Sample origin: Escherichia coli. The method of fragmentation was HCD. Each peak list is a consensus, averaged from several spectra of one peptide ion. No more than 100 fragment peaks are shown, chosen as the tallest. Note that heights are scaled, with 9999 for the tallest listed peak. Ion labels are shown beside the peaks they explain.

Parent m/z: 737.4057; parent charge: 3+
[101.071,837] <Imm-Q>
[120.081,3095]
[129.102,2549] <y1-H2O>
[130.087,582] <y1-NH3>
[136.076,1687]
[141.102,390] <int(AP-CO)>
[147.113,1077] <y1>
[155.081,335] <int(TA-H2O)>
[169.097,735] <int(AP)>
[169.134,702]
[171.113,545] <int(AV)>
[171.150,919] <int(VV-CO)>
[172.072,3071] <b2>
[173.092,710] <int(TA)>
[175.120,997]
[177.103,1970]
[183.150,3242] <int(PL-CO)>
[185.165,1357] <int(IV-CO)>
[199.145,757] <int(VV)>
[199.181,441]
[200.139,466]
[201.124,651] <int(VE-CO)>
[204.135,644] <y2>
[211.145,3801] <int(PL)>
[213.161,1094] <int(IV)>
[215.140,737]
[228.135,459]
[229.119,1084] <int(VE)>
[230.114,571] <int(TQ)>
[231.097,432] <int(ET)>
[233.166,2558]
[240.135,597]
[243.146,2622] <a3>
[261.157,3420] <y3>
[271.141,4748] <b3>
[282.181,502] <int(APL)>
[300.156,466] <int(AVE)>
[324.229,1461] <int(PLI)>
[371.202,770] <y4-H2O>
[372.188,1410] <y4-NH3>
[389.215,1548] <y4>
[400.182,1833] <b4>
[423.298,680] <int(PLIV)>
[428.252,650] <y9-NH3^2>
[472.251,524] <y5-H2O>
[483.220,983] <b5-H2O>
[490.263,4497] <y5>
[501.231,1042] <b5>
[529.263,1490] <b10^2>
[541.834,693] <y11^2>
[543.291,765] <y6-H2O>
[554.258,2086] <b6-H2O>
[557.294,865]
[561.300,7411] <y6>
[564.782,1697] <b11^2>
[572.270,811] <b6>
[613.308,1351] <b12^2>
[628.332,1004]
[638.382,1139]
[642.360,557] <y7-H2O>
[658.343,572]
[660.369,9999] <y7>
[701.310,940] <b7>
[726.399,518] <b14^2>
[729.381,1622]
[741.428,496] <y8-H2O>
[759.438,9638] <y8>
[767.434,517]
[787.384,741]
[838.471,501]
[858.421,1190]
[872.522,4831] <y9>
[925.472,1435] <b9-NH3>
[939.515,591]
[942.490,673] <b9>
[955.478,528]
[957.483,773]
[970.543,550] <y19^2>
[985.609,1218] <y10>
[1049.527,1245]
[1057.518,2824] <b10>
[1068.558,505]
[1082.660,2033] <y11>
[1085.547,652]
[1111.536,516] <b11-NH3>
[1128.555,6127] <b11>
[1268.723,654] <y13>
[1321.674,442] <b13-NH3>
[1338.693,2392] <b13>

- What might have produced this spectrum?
  [Carbamyl]-GAVETAEKLDAPLIVVATQGGK
Match confidence: 99%
Lower-ranked matches: none found

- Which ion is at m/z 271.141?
  Peak at m/z 271.141, assigned b3: the first 3 residues (GAV), charge 1+.